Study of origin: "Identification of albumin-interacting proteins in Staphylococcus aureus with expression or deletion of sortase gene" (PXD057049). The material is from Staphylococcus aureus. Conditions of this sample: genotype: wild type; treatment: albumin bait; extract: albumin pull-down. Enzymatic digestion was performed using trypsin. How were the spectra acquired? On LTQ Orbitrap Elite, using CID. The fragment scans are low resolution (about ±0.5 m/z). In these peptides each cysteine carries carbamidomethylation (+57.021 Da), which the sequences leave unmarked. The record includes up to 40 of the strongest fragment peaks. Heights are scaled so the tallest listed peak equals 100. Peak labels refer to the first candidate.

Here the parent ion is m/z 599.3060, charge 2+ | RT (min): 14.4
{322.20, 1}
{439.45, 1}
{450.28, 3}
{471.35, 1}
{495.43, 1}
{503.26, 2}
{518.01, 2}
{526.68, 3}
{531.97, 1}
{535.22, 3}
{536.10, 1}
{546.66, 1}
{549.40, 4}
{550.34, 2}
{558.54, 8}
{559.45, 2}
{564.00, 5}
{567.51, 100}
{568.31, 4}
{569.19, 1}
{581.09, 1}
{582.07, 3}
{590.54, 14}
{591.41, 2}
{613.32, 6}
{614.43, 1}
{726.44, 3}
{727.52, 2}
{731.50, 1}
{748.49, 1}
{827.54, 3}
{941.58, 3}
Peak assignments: 322.20 (y2); 450.28 (y3); 535.22 (y8^2); 564.00 (y9^2); 590.54 (precursor-18^2); 613.32 (y4); 614.43 (y4 13C); 726.44 (y5); 827.54 (y6); 941.58 (y7)
Candidate peptides:
1. AGQNTLYKM[+15.9949]R [0.99]
Chemical formula: C50H84N16O16S; Monoisotopic mass: 1196.5972 Da; Intensity explained: 22%; Bonds covered: 8 of 9; Measured neutral mass: 1196.597 Da